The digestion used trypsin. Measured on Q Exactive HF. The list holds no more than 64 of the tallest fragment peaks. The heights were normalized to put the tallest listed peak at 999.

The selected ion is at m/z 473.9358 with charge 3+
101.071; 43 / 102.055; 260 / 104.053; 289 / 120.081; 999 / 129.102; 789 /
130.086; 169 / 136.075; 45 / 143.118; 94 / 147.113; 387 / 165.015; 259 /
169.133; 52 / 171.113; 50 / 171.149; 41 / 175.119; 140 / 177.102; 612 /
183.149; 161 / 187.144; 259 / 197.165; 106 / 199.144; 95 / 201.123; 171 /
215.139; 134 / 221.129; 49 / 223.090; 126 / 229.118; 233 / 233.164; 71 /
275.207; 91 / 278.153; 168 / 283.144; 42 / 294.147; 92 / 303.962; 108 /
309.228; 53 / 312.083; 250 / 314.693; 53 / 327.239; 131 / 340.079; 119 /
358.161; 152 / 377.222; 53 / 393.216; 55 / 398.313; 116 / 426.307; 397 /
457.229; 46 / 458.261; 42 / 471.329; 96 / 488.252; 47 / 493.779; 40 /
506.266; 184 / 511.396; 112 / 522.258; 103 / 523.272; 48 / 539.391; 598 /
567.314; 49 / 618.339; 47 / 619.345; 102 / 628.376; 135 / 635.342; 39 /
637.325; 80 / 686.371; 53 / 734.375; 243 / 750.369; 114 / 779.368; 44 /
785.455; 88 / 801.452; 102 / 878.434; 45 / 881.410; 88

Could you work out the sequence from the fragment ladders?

In neutral form, the 3+ precursor at m/z 473.9358 has a mass of 1418.786 Da.

Reading from the C-terminal end, the y series starts at water plus a proton (19.018):
y1 147.113: +128.095 = K
y2 278.153: +131.040 = M
y3 377.222: +99.069 = V
y4 506.266: +129.044 = E
y5 619.345: +113.079 = L/I
y6 734.375: +115.030 = D
y7 881.410: +147.035 = M(+15.99)
Difference between MH+ and the last y ion: 538.38 = an unread stretch

The b series goes from the N-terminus, and its starting value is a proton (1.007):
b? 327.239: +326.232 = an unread stretch
b? 426.307: +99.068 = V
b? 539.391: +113.084 = L/I
b? 801.452: +262.061 = a gap (could be D + M(+15.99), or M + M, in either order)

These steps get as far as [326.232 Da]VLM(ox)DLEVMK, leaving the gaps open. L stands for leucine or isoleucine, which have the same mass.

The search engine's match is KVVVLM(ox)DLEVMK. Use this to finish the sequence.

326.232 = KVV (calculated 326.232)
The peptide's calculated mass is 1418.788 Da.

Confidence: firm
Annotated peaks:
- y1, 147.113
- y2, 278.153
- y3, 377.222
- y4, 506.266
- y5, 619.345
- y6, 734.375
- y7, 881.410
- b3, 327.239
- b4, 426.307
- b5, 539.391
- b7, 801.452
- y1-H2O, 129.102
- y1-NH3, 130.086
- y4-H2O, 488.252
- b3-H2O, 309.228
- a4, 398.313
- a5, 511.396
- int DLE, 358.161
- int DLEV, 457.229
- imm E, 102.055
- imm M, 104.053